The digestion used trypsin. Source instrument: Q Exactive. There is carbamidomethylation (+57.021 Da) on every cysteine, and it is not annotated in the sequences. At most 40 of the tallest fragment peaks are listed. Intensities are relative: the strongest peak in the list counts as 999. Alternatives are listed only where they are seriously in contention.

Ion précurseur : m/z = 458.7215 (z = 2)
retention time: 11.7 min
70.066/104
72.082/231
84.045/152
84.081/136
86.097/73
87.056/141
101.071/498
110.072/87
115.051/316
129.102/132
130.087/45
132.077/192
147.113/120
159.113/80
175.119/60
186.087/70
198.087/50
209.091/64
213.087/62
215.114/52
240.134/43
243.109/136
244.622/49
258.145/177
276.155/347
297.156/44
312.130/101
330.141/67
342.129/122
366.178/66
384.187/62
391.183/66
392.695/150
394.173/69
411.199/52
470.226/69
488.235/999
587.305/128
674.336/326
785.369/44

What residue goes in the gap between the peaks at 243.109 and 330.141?
The gap equals 87.032 and corresponds to serine (S), which has a residue mass of 87.032.

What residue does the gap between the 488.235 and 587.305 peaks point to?
Gap: 99.070 | Match: valine (V) | Residue mass: 99.068

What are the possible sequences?
GGQSVPDEK
Probability correct: 0.99

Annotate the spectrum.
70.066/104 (P immonium)
72.082/231 (V immonium)
84.045/152 (E-H2O immonium)
84.081/136 (K-NH3 immonium)
86.097/73 (?)
87.056/141 (a2)
101.071/498 (Q immonium)
110.072/87 (?)
115.051/316 (b2)
129.102/132 (y1-H2O)
130.087/45 (y1-NH3)
132.077/192 (?)
147.113/120 (y1)
159.113/80 (?)
175.119/60 (?)
186.087/70 (int. GQ)
198.087/50 (?)
209.091/64 (?)
213.087/62 (int. PD)
215.114/52 (a3)
240.134/43 (?)
243.109/136 (b3)
244.622/49 (y4^2)
258.145/177 (y2-H2O)
276.155/347 (y2)
297.156/44 (?)
312.130/101 (b4-H2O)
330.141/67 (b4)
342.129/122 (int. PDE)
366.178/66 (?)
384.187/62 (?)
391.183/66 (y3)
392.695/150 (y7-H2O^2)
394.173/69 (?)
411.199/52 (b5-H2O)
470.226/69 (y4-H2O)
488.235/999 (y4)
587.305/128 (y5)
674.336/326 (y6)
785.369/44 (y7-NH3)